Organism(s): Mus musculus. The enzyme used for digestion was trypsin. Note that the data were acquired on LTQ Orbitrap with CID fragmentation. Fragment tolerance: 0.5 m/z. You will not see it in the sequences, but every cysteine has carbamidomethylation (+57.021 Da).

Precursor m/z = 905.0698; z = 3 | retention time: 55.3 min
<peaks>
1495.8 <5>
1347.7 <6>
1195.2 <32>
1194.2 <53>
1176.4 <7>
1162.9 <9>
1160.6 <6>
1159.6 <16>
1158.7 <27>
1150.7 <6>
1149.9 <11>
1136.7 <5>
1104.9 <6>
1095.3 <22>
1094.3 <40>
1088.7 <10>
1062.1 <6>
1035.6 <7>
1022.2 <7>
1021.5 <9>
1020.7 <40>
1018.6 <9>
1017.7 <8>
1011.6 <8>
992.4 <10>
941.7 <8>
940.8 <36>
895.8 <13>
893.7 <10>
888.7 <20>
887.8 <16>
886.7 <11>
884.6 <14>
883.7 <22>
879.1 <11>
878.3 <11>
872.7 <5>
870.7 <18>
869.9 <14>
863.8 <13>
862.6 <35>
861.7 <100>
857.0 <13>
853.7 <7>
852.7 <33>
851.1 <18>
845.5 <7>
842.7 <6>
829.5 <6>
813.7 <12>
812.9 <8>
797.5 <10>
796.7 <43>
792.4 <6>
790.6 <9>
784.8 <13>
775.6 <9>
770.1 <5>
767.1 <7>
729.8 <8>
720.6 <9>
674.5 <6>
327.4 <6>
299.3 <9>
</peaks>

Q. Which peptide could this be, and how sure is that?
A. YYAEM(+15.99)CASPGQSDTTFLEEELKK
Estimated confidence: 99%

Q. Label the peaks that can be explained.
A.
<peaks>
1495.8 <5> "?"
1347.7 <6> "?"
1195.2 <32> "?"
1194.2 <53> "y21++"
1176.4 <7> "?"
1162.9 <9> "?"
1160.6 <6> "?"
1159.6 <16> "?"
1158.7 <27> "y20++"
1150.7 <6> "?"
1149.9 <11> "?"
1136.7 <5> "y9"
1104.9 <6> "?"
1095.3 <22> "?"
1094.3 <40> "y19++"
1088.7 <10> "?"
1062.1 <6> "?"
1035.6 <7> "y8"
1022.2 <7> "?"
1021.5 <9> "?"
1020.7 <40> "y18++"
1018.6 <9> "y8-NH3"
1017.7 <8> "y8-H2O"
1011.6 <8> "y18-H2O++"
992.4 <10> "b8"
941.7 <8> "?"
940.8 <36> "y17++"
895.8 <13> "?"
893.7 <10> "?"
888.7 <20> "y7"
887.8 <16> "?"
886.7 <11> "?"
884.6 <14> "?"
883.7 <22> "?"
879.1 <11> "?"
878.3 <11> "?"
872.7 <5> "?"
870.7 <18> "?"
869.9 <14> "?"
863.8 <13> "?"
862.6 <35> "?"
861.7 <100> "y15++"
857.0 <13> "?"
853.7 <7> "?"
852.7 <33> "y15-H2O++"
851.1 <18> "y22+++"
845.5 <7> "?"
842.7 <6> "?"
829.5 <6> "?"
813.7 <12> "?"
812.9 <8> "y14++"
797.5 <10> "?"
796.7 <43> "y21+++"
792.4 <6> "?"
790.6 <9> "?"
784.8 <13> "y13++"
775.6 <9> "y6 or y13-H2O++"
770.1 <5> "?"
767.1 <7> "?"
729.8 <8> "b13-H2O++ or y19+++"
720.6 <9> "y12++"
674.5 <6> "?"
327.4 <6> "b2"
299.3 <9> "a2"
</peaks>

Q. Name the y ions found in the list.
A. y7, y8, y9, y12, y13, y14, y15, y17, y18, y19, y20, y21 and y22.

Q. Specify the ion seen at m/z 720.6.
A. The peak at m/z 720.6 is assigned to y12++, which represents the last 12 residues (SDTTFLEEELKK), charge 2+.